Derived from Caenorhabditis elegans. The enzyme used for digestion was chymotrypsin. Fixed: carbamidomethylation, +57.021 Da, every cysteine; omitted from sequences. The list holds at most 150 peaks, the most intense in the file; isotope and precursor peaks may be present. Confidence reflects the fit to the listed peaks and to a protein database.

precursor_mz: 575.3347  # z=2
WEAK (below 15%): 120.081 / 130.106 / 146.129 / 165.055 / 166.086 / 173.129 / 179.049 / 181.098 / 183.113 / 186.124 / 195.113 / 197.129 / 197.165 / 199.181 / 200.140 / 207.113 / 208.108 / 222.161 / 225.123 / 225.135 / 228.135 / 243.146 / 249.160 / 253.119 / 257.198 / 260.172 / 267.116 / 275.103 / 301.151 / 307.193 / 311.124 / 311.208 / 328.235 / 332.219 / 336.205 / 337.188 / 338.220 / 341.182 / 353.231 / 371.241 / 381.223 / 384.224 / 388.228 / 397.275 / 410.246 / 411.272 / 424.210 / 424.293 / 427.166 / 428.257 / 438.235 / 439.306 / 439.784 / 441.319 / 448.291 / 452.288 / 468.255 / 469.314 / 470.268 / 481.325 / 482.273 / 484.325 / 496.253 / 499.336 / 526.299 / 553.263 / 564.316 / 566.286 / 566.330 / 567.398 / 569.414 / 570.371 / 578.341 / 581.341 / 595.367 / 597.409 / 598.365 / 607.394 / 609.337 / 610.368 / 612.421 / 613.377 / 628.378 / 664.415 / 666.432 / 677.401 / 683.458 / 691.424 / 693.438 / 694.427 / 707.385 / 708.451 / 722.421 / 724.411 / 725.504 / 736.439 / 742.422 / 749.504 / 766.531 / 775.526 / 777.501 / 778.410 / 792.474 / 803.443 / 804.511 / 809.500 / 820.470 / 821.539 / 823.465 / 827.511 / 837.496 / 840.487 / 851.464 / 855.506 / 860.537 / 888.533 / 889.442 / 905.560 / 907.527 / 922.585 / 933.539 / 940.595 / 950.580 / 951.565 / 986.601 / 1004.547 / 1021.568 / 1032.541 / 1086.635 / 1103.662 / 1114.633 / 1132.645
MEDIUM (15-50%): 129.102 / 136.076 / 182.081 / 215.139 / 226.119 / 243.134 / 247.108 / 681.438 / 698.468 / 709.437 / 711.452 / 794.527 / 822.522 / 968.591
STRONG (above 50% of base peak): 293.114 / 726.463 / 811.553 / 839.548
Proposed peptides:
* KNKKNLIEY (secure)
Mods: none; Calculated monoisotopic mass: 1148.6554 Da; Intensity explained: 55%; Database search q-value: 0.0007; Species: Caenorhabditis elegans; Measured neutral mass: 1148.655 Da; Order taken from the database: none
Fragment ions: imm(Y) 136.076; y1 182.081; int NL-CO 200.140; int IE-CO 215.139; int IE-H2O 225.123; b2-H2O 225.135; b2-NH3 226.119; int NL 228.135; int IE 243.134; b2 243.146; int KK 257.198; y2-H2O 293.114; b5(2+) 307.193; y2 311.124; b3-H2O 353.231; b3 371.241; b7-H2O(2+) 411.272; y3 424.210; int KNLI 469.314; b4-H2O 481.325; int KKNL 484.325; b4 499.336; p-H2O(2+) 566.330; b5-H2O 595.367; b5 613.377; a6 698.468; b6-H2O 708.451; b6-NH3 709.437; b6 726.463; a7 811.553; b7-H2O 821.539; b7-NH3 822.522; b7 839.548; y7 907.527; a8 940.595; b8-H2O 950.580; b8-NH3 951.565; b8 968.591; y8-NH3 1004.547; y8 1021.568